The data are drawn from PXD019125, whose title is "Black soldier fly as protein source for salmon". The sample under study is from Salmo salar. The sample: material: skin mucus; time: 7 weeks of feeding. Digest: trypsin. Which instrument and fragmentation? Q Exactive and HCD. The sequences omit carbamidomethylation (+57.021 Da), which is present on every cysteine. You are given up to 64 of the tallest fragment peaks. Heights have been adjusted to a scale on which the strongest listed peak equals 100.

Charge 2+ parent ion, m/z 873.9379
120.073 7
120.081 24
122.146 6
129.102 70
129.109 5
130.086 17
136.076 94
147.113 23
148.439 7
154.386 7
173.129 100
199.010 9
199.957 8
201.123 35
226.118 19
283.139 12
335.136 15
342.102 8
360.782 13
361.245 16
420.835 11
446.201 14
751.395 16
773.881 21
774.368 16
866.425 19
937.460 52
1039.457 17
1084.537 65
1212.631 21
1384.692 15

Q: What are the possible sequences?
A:
  SIYGNKFADENFTLK (0.99)

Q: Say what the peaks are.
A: {"120.081": "immonium F", "129.102": "y1-H2O", "130.086": "y1-NH3", "136.076": "immonium Y", "147.113": "y1", "173.129": "a2", "201.123": "b2", "335.136": "internal YGN", "361.245": "y3", "751.395": "y6", "773.881": "y13++", "866.425": "y7", "937.460": "y8", "1084.537": "y9", "1212.631": "y10"}